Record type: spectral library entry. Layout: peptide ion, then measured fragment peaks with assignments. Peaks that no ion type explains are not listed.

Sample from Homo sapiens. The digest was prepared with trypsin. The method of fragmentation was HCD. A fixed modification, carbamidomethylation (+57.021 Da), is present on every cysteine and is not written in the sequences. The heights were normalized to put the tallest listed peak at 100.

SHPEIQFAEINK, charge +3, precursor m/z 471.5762
```text
451.19 (I=100.00) b4
120.08 (I=95.80) imm F
564.27 (I=91.16) b5
721.39 (I=78.12) y6
225.10 (I=76.37) b2
574.32 (I=75.49) y5
261.15 (I=69.04) y2
692.33 (I=58.84) b6
503.28 (I=49.66) y4
374.24 (I=43.16) y3
227.10 (I=37.87) internal-PE
129.10 (I=34.50) y1-H2O
468.24 (I=29.86) internal-PEIQ
340.18 (I=25.44) internal-PEI
536.28 (I=23.69) a5
110.07 (I=22.69) imm H
244.13 (I=22.66) y2-NH3
147.11 (I=21.97) y1
201.09 (I=19.73) internal-AE
832.41 (I=19.38) y7-NH3
485.27 (I=18.87) y4-H2O
357.21 (I=18.14) y3-NH3
348.15 (I=17.42) internal-FAE
219.11 (I=16.30) internal-FA
130.09 (I=12.18) y1-NH3
199.11 (I=11.90) internal-PE-CO
191.12 (I=7.75) internal-FA-CO
346.67 (I=6.32) b6²⁺
537.28 (I=5.37) y9-H2O²⁺
822.38 (I=5.33) b7-NH3
226.10 (I=4.94) b4²⁺
546.26 (I=4.88) b5-H2O
197.10 (I=4.35) a2
674.32 (I=4.31) b6-H2O
228.13 (I=4.17) internal-IN
242.15 (I=3.92) internal-IQ
```
Probability correct: 0.99